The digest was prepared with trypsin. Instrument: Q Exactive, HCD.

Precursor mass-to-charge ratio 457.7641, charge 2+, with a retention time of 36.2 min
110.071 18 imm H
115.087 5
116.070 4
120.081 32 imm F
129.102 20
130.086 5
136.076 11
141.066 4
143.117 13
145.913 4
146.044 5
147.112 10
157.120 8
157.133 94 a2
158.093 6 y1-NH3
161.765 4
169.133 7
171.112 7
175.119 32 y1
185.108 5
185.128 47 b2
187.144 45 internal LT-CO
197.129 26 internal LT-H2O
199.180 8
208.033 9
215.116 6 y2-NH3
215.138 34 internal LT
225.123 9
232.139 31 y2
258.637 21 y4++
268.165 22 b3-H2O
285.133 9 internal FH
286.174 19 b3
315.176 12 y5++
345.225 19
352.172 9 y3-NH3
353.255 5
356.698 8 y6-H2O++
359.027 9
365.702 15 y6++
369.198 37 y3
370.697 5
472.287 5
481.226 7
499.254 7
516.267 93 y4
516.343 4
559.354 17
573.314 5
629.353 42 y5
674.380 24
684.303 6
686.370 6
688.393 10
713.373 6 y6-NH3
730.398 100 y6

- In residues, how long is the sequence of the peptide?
  Residues: 8.

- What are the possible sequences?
  ALTLFHGR - 0.99

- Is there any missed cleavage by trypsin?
  No missed sites.

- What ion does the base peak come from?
  At m/z 730.398 the ion is y6, which denotes the last 6 residues (TLFHGR), charge 1+.